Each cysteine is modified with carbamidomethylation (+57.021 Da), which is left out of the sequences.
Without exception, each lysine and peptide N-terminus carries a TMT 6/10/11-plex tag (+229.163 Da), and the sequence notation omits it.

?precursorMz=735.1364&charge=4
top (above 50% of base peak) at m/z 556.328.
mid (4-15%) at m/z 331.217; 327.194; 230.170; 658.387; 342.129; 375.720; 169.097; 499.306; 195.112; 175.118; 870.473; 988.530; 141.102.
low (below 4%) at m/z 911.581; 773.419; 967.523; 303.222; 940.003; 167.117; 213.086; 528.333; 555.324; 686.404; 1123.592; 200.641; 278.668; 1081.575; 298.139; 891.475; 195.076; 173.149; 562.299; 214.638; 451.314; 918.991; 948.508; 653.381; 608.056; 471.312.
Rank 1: TPAGPPPPPPPPLRN(deam)GHRDS(ph)ITTVR
Match confidence: 0.90
Monoisotopic mass: 2936.5225 Da
Error: -2.0 ppm
Matched intensity: 69%
Bond coverage: 5 of 24
Residues whose order the peaks leave open: P2-A3, P6-V24
Interpreted peaks:
m/z 141.102: internal-PA-CO
m/z 167.117: internal-PP-CO
m/z 169.097: internal-PA
m/z 175.118: y1
m/z 195.112: internal-PP
m/z 230.170: tag ion
m/z 303.222: a1
m/z 331.217: b1
m/z 471.312: a3
m/z 499.306: b3
m/z 528.333: a4
m/z 556.328: b4
m/z 562.299: y10-H3PO4++
m/z 653.381: b5
m/z 658.387: y6-H3PO4
m/z 773.419: y7-H3PO4
m/z 948.508: y17-H3PO4++
m/z 1123.592: y10-H3PO4

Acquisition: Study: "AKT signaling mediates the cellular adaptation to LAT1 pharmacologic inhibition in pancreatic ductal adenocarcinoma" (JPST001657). The sample is from Homo sapiens. The digesting enzyme was trypsin. What were the spectra measured on? Q Exactive.